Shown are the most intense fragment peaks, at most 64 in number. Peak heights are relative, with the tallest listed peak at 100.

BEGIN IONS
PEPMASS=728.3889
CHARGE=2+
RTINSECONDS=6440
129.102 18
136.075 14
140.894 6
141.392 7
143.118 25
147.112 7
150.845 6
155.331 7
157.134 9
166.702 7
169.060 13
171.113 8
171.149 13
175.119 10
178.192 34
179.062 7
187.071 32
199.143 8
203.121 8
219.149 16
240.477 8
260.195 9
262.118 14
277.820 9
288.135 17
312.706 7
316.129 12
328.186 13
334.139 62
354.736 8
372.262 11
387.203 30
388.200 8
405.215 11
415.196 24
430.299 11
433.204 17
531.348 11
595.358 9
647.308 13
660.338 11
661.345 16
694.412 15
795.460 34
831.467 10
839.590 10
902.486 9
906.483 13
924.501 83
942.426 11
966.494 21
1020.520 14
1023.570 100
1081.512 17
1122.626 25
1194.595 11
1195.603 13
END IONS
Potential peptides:
1) EGFVVETYTGLIK: 99%
Mods: none
Theoretical neutral mass: 1454.7657 Da
Share of listed intensity explained: 59%
Backbone bonds with an ion: 10 of 12
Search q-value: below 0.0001
Species: Homo sapiens
Precursor neutral mass: 1454.763 Da
Order not shown by the fragments: E1-G2, G10-L11
Assignments:
| m/z | ion |
|---|---|
| 129.102 | y1-H2O |
| 136.075 | imm(Y) |
| 143.118 | int(GL-CO) |
| 147.112 | y1 |
| 169.060 | b2-H2O |
| 171.113 | int(GL) |
| 171.149 | int(VV-CO) |
| 187.071 | b2 |
| 199.143 | int(VV) |
| 260.195 | y2 |
| 316.129 | b3-H2O |
| 328.186 | int(VVE) |
| 334.139 | b3 |
| 405.215 | a4 |
| 415.196 | b4-H2O |
| 430.299 | y4 |
| 433.204 | b4 |
| 531.348 | y5 |
| 694.412 | y6 |
| 795.460 | y7 |
| 906.483 | y8-H2O |
| 924.501 | y8 |
| 1023.570 | y9 |
| 1122.626 | y10 |

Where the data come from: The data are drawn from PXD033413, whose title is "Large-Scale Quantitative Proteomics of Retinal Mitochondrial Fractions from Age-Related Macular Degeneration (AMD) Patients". Species of origin: Homo sapiens. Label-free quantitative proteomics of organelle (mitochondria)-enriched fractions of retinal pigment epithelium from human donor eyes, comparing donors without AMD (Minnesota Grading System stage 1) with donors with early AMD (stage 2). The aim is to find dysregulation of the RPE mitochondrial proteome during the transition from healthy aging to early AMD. Sample conditions: material: retinal pigment epithelium, organelle-enriched fraction; clinical group: early AMD (Minnesota Grading System stage 2). The peptides come from proteins digested with trypsin. The instrument was Orbitrap Fusion Lumos.